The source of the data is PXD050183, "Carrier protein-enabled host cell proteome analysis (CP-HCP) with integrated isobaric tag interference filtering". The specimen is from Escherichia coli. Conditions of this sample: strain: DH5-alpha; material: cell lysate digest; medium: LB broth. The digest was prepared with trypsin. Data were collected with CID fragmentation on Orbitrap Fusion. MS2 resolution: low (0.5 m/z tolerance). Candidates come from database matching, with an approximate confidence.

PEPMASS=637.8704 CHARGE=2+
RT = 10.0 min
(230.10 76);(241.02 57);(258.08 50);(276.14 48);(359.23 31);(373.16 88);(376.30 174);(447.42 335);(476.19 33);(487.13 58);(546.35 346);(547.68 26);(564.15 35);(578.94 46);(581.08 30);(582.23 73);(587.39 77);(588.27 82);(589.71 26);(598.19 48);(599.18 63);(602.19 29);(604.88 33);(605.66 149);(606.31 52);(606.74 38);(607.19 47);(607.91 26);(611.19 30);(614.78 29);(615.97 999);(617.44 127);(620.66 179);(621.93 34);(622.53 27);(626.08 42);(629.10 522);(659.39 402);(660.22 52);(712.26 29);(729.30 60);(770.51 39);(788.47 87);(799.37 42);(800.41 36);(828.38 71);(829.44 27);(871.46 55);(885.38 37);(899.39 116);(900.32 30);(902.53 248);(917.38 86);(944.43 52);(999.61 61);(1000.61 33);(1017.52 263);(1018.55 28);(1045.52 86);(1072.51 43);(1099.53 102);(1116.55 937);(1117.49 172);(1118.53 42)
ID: TRDNEIVAK(+229.16)
Estimated confidence: 99%
Formula: C51[13C]4H96N15[15N]O18
Calculated monoisotopic mass: 1273.7193 Da
Bonds covered: 8 of 8
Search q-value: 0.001
Source protein: Large ribosomal subunit protein bL17 (rplQ, P0AG46)
Taxon: Escherichia coli
Fragment assignments: y1 376.30, y2 447.42, y3 546.35, y4 659.39, y5 788.47, y6 902.53, y7 1017.52, y8²⁺ 587.39, b2 258.08, b3 373.16, b4 487.13, b6 729.30, b7 828.38, b8 899.39, y1-NH3 359.23, y5-H2O 770.51, y7-H2O 999.61, b2-NH3 241.02, b5-H2O 598.19, b5-NH3 599.18, b6-NH3 712.26, a2 230.10, a5 588.27, a8 871.46, p-H2O²⁺ 629.10, y4 isotope 660.22, b7 isotope 829.44, b8 isotope 900.32, y7 isotope 1018.55